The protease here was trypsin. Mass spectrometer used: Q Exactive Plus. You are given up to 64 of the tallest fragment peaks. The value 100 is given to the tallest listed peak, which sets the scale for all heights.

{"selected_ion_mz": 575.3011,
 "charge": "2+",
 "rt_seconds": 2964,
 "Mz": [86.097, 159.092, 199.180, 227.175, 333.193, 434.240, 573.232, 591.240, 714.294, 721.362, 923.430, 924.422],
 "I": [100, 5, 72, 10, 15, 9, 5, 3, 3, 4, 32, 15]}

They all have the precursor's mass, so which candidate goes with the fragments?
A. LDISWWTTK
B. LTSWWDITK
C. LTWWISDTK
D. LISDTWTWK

Chosen: D (LISDTWTWK). How many b and y ions does each candidate match? 1 for A, 0 for B, 0 for C and 5 for D.

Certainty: secure
Fragment ions:
Imm-L/I 86.097
Imm-W 159.092
a2 199.180
b2 227.175
y2 333.193
y3 434.240
y5 721.362
y7 923.430